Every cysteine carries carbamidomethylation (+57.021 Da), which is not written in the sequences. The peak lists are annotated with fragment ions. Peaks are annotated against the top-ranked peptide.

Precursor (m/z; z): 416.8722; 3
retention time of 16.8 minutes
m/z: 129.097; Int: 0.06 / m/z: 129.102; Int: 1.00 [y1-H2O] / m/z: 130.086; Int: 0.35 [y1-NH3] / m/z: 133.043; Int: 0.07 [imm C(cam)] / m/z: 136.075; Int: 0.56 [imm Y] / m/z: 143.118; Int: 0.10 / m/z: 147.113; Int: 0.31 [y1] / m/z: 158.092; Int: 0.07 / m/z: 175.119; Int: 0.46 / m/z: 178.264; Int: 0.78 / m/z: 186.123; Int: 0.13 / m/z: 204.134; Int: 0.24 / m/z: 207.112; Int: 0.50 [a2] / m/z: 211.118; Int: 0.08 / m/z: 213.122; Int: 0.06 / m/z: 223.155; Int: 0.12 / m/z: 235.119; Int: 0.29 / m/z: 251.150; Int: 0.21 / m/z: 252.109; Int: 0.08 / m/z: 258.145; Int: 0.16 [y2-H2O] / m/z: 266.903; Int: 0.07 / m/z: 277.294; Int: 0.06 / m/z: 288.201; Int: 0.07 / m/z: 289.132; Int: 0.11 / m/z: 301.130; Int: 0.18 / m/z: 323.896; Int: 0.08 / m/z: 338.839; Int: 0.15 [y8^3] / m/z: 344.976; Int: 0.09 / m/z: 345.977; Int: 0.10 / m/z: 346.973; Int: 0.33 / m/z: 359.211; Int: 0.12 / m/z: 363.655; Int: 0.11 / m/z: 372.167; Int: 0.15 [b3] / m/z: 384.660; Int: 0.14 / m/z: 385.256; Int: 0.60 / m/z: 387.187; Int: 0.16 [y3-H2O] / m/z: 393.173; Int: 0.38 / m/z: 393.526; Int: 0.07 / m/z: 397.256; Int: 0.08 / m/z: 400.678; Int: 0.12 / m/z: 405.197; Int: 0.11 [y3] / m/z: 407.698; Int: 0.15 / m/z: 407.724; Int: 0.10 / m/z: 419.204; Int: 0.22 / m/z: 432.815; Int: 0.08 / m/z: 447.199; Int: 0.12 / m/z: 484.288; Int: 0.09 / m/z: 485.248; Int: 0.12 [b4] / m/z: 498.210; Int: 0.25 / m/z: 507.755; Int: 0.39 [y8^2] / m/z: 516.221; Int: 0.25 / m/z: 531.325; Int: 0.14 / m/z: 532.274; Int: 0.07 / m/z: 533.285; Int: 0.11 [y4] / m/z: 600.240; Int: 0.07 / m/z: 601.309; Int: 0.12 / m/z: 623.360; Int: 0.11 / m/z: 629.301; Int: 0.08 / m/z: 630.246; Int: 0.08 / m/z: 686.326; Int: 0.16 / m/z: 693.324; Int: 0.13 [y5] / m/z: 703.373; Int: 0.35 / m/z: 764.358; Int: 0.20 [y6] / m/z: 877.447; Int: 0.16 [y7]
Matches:
- AYHLACKEEK (prob. 99%)
PTMs: only the fixed ones
Formula: C54H85N15O17S
Precursor mass error: -1.7 ppm
Intensity explained: 37%
Backbone bonds with an ion: 7 of 9
Protein match: Protein kinase C and casein kinase substrate in neurons protein 1 (PACSIN1, A0A096NHL6)
Neutral mass: 1247.595 Da

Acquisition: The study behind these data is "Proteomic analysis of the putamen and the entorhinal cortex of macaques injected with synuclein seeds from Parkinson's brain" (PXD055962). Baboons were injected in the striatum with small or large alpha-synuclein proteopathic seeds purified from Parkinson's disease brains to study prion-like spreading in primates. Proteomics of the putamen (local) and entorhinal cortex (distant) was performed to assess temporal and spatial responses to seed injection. Sample details: organism: Papio (baboon). enzyme=trypsin. Fragmentation was carried out by HCD, with Orbitrap Fusion Lumos as the instrument.